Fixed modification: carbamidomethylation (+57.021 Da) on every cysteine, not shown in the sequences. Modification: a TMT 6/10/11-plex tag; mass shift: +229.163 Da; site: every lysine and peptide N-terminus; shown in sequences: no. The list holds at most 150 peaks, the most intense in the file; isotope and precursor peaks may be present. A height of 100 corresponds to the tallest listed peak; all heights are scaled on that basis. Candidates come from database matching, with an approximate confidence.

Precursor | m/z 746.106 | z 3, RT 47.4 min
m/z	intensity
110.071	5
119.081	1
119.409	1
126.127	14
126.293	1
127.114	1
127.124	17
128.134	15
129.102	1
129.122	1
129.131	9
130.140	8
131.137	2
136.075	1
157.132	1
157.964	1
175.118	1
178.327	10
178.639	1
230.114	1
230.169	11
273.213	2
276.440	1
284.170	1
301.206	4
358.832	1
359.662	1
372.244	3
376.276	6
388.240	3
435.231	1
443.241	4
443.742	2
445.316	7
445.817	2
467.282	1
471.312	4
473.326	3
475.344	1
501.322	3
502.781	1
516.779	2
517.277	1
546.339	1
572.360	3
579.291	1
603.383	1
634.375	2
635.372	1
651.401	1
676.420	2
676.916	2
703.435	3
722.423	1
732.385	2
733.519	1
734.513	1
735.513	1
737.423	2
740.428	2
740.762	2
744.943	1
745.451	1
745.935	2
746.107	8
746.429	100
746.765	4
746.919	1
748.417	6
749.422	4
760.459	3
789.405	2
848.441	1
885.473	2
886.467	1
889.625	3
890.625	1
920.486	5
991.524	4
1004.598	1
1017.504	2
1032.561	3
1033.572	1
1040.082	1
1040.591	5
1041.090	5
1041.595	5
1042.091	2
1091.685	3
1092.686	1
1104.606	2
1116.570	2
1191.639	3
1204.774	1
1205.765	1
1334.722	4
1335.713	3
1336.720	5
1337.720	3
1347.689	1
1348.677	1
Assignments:
376.28 → y1
889.63 → y4
445.32 → y4^2
1091.69 → y6
546.34 → y6^2
1204.77 → y7
676.42 → y8^2
301.21 → b1
372.24 → b2
471.31 → b3
634.38 → b4
748.42 → b5
885.47 → b6
443.24 → b6^2
1032.56 → b7
516.78 → b7^2
1347.69 → b10
273.21 → a1
740.43 → precursor-17^3
746.11 → precursor^3
110.07 → imm H
136.08 → imm Y
230.17 → tag ion
126.13 → reporter ion
127.12 → reporter ion
128.13 → reporter ion
129.13 → reporter ion
130.14 → reporter ion
131.14 → reporter ion
443.74 → b6^2+i
445.82 → y4^2+i
517.28 → b7^2+i
676.92 → y8^2+i
740.76 → precursor-17^3+i
749.42 → b5+i
890.63 → y4+i
1033.57 → b7+i
1092.69 → y6+i
Peptide matches:
1) AAVYNHFISDGVKK, 98%
Modifications: only the fixed ones; Chemical formula: C95[13C]12H169N22[15N]3O26; Theoretical neutral mass: 2235.2984 Da; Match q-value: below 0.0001; Species: Bos taurus; Order not shown by the fragments: S9-D10, G11-K13
Likely co-fragmented peptide: ASLACGPMVK (2+), giving b2 388.24, y2 475.34, b3 501.32, b4 572.36, y4 703.44, y5 760.46, b7 886.47, y6 920.49, y7 991.52, b8 1017.50, y8 1104.61, b9 1116.57, y9 1191.64

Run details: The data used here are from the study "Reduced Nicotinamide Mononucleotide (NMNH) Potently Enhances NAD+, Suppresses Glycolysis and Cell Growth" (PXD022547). The sample was sourced from Homo sapiens. Peptides were generated by digestion with trypsin. Fragmentation: HCD; instrument: Orbitrap Fusion Lumos.